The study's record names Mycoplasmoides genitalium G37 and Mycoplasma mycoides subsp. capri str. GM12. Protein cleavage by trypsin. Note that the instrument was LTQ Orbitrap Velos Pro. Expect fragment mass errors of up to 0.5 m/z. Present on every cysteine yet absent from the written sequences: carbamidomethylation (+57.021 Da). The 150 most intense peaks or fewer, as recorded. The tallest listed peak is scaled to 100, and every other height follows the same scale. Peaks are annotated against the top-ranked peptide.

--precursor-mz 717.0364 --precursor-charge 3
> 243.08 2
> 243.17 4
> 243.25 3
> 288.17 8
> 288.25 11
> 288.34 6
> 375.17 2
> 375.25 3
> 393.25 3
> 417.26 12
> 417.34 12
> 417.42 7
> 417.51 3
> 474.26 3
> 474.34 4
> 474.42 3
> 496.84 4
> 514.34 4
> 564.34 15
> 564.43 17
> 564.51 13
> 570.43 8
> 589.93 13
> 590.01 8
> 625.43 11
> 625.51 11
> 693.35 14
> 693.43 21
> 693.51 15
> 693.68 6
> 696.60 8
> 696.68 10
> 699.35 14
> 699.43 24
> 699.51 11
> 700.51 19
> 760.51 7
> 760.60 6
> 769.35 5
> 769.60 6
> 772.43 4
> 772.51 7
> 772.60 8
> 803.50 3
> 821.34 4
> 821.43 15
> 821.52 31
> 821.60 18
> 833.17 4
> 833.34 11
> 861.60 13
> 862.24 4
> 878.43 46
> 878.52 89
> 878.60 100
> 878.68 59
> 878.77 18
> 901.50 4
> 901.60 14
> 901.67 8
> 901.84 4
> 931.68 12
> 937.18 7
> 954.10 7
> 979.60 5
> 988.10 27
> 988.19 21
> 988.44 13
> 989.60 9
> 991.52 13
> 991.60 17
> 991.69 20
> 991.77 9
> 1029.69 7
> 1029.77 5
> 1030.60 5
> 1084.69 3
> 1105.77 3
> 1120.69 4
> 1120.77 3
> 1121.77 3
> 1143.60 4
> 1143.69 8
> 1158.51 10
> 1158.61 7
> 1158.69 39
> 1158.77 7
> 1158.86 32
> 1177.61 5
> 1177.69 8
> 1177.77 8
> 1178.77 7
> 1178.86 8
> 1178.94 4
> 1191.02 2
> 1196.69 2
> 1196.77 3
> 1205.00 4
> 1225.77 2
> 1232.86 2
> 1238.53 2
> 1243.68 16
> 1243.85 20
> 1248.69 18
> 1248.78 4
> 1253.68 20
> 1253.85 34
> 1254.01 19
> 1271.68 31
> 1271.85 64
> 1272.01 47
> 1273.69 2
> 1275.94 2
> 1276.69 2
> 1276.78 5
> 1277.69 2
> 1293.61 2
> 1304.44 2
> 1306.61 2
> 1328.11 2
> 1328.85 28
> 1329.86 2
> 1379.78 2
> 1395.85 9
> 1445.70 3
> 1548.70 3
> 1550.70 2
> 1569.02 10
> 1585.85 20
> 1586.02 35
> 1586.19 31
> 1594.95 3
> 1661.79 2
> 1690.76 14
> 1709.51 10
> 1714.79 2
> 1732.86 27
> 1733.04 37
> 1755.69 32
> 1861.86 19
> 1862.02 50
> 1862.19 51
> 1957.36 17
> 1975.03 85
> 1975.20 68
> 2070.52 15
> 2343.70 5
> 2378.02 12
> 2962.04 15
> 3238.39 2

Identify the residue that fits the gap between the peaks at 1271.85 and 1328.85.
Between the peaks lies a gap of 57.00, matching glycine (G), for which the residue mass is 57.02.

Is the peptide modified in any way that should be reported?
None.

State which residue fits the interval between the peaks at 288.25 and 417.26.
The separation is 129.01, consistent with glutamate (E) at residue mass 129.04.

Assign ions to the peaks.
288.25 (y2+); 417.26 (y3+); 564.43 (y4+); 693.43 (y5+); 821.52 (y6+); 878.60 (y7+); 991.69 (y8+); 1120.69 (y9+); 1177.69 (y10+); 1248.69 (y11+); 954.10 (y17++); 243.17 (b2+); 625.51 (b6+); 772.60 (b7+); 901.60 (b8+); 1029.69 (b10+); 1158.69 (b11+); 1271.85 (b12+); 1328.85 (b13+); 1586.02 (b15+); 1733.04 (b16+); 1862.19 (b17+); 931.68 (b17++); 1975.03 (b18+); 988.10 (b18++); 803.50 (y6-H2O+); 393.25 (b4-H2O+); 1253.85 (b12-H2O+); 1329.86 (b13+ isotope)

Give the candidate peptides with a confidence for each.
NKAPTIFEAGELGQEFEIR (near certain, 99%)

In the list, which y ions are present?
y2, y3, y4, y5, y6, y7, y8, y9, y10, y11 and y17.

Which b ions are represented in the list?
b2, b6, b7, b8, b10, b11, b12, b13, b15, b16, b17 and b18.

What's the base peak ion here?
The peak at m/z 878.60 belongs to y7+, i.e. the last 7 residues (GQEFEIR), charge 1+.

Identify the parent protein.
GTPase Obg (obg, Q6MTG9, Mycoplasma mycoides), residues 135 to 153.